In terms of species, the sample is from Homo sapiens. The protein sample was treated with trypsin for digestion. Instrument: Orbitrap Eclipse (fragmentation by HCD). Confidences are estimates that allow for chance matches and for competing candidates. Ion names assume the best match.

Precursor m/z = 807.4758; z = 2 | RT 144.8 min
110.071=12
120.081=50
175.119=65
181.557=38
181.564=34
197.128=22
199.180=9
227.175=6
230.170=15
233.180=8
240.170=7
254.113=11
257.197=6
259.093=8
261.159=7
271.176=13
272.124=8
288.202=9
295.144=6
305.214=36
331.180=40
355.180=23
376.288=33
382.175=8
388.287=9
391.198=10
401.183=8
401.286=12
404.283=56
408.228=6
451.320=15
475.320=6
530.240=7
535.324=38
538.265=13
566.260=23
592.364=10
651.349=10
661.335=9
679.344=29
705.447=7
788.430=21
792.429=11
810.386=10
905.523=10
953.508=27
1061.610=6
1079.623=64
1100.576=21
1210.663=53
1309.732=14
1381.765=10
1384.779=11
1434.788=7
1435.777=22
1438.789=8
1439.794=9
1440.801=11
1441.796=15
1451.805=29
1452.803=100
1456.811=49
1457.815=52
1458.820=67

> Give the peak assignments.
175.119 = y1 +R; 288.202 = y2 +L; 401.286 = y3 +L; 1079.623 = y9; 1210.663 = y10 +M; 404.283 = b1 +[TMTpro]-V; 535.324 = b2 +M; 953.508 = b6; 1100.576 = b7 +F; 271.176 = y2-NH3; 1061.610 = y9-H2O; 788.430 = b5-H2O; 376.288 = a1; 254.113 = internal PSS-H2O; 272.124 = internal PSS; 382.175 = internal SFF; 408.228 = internal FFL; 566.260 = internal PSSFF; 679.344 = internal PSSFFL; 120.081 = immonium F; 305.214 = intact tag

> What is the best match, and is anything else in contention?
[TMTpro]-VMPSSFFLLLR (prob. 0.99)

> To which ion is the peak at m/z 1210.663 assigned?
mz=1210.663; ion=y10; description=the last 10 residues (MPSSFFLLLR), charge 1+

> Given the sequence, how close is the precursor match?
The mass error is +2.2 ppm, as the calculated m/z is 807.4741.